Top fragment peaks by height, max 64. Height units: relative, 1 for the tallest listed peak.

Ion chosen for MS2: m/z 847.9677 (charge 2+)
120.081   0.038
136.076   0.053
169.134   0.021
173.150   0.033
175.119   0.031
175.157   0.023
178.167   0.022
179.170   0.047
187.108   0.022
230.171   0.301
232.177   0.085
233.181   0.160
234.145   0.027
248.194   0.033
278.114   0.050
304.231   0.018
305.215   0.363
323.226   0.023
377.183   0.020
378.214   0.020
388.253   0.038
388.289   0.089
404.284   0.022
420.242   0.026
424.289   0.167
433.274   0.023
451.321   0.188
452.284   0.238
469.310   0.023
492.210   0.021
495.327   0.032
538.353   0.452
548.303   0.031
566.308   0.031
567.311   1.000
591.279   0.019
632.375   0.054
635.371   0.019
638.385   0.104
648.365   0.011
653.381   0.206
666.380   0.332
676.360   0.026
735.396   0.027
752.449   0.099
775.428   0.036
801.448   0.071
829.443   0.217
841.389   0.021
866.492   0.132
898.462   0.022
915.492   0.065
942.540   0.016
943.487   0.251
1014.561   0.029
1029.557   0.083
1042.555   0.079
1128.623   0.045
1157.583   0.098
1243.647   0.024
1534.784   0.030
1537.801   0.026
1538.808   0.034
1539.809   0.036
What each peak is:
| m/z | ion |
|---|---|
| 451.32 | y(1) +K[+304.2071] |
| 538.35 | y(2) +S |
| 653.38 | y(3) +D |
| 752.45 | y(4) +V |
| 866.49 | y(5) +N |
| 1029.56 | y(6) +Y |
| 1128.62 | y(7) +V |
| 1243.65 | y(8) +D |
| 452.28 | b(1) +[+304.2071]-F |
| 567.31 | b(2) +D |
| 666.38 | b(3) +V |
| 829.44 | b(4) +Y |
| 943.49 | b(5) +N |
| 1042.56 | b(6) +V |
| 1157.58 | b(7) +D |
| 635.37 | y(3)-H2O |
| 648.37 | b(3)-H2O |
| 424.29 | a(1) |
| 638.39 | a(3) |
| 801.45 | a(4) |
| 915.49 | a(5) |
| 1014.56 | a(6) |
| 278.11 | internal YN |
| 377.18 | internal VYN |
| 492.21 | internal DVYN |
| 120.08 | immonium F |
| 136.08 | immonium Y |
| 305.22 | tag ion |
Call: [+304.2071]-FDVYNVDSK[+304.2071] 0.99
Chemical formula: C65[13C]14H121N13[15N]4O23
Bond coverage: 8 of 8
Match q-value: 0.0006
Protein: Copine-9 (Cpne9, Q5BJS7)
Protein positions: 85-93
Residues whose order the peaks leave open: none

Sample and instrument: Sample origin: Rattus norvegicus. Proteins were proteolysed with trypsin. The instrument in this experiment was Orbitrap Fusion; ions were fragmented by HCD.